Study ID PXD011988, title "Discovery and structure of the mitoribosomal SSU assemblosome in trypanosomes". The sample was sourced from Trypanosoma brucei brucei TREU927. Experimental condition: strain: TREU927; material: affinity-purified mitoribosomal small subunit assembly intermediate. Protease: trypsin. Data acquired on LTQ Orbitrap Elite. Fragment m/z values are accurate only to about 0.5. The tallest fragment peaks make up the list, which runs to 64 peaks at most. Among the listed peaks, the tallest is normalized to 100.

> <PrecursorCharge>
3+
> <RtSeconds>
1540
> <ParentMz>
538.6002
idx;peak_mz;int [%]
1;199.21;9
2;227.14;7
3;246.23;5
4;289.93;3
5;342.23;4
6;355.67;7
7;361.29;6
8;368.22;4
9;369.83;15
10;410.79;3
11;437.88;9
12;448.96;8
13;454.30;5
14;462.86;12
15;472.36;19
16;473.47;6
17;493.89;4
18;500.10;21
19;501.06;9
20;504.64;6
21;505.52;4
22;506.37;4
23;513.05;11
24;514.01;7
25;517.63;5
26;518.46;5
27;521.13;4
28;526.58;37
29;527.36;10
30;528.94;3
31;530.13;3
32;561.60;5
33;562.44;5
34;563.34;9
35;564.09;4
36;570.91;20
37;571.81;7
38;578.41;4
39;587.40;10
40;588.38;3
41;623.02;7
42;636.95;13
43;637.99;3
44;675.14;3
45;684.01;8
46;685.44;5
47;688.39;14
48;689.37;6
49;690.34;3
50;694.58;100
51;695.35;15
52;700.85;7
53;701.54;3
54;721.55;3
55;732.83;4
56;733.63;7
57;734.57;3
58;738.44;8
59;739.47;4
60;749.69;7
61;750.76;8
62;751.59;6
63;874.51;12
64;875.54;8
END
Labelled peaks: 506.37 is y9++, 563.34 is y10++, 636.95 is y11++, 694.58 is y12++, 227.14 is b2, 342.23 is b3, 199.21 is a2
Possible sequences:
1. LLDFNNASVHAC[Carbamidomethyl]PR, 0.99
PTMs: carbamidomethylation on C12; Elemental formula: C69H108N22O21S; Precursor error: +0.5 ppm; Intensity explained: 25%; Bond coverage: 4 of 13; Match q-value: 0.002; Protein: ATP-dependent DNA helicase PIF5 (PIF5, Q580X6); Location: 874-887; Protein's organism: Trypanosoma brucei